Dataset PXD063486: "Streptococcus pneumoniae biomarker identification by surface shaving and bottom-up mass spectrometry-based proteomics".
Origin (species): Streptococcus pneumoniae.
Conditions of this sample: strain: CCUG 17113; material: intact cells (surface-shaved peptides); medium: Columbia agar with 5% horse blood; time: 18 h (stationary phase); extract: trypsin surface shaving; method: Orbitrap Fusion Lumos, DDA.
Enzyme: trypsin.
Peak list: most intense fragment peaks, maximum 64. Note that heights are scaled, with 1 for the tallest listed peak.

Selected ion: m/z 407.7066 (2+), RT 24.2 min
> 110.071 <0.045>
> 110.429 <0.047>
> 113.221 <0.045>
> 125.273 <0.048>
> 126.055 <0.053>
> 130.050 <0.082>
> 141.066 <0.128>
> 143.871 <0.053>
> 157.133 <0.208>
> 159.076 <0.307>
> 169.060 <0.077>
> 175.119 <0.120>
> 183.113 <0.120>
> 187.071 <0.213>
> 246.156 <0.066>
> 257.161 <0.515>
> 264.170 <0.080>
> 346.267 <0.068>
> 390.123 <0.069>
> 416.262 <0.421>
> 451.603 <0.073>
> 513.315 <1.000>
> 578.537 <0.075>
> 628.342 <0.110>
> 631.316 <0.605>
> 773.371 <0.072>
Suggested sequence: GEDPGLAR - firm, 99%
Modifications: none
Chemical formula: C33H55N11O13
Calculated mass: 813.3981 Da
Backbone bonds with an ion: 5 of 7
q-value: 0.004
Protein: Dermcidin (DCD, P81605)
Organism: Homo sapiens
Observed mass: 813.399 Da
Peptide ends: one end was not made by the enzyme
Annotated peaks: 513.315 y(5), 257.161 y(5)²⁺, 416.262 y(4), 159.076 a(2), 187.071 b(2), 175.119 y(1), 628.342 y(6), 169.060 b(2)-H2O, 246.156 y(2)